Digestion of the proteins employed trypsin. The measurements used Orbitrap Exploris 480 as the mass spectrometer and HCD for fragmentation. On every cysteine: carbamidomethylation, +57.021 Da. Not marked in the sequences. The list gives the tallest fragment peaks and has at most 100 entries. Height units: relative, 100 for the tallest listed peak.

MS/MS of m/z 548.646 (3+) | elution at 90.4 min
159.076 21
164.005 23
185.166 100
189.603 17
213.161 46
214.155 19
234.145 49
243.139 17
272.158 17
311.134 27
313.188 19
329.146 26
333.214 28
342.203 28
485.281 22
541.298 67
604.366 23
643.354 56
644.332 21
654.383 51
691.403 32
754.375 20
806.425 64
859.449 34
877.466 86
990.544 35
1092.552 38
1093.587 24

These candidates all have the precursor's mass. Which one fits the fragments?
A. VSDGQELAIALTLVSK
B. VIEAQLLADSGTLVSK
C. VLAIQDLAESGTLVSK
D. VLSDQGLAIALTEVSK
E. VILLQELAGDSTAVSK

VIEAQLLADSGTLVSK, option B.

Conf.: 0.99
Matched peaks: int(GT) (159.076), a2 (185.166), b2 (213.161), y2 (234.145), int(EAQ-H2O) (311.134), int(AQL) (313.188), int(EAQ) (329.146), y3 (333.214), b3 (342.203), b5 (541.298), y6 (604.366), y13-NH3^2 (643.354), b6 (654.383), y7 (691.403), y8 (806.425), y9-H2O (859.449), y9 (877.466), y10 (990.544)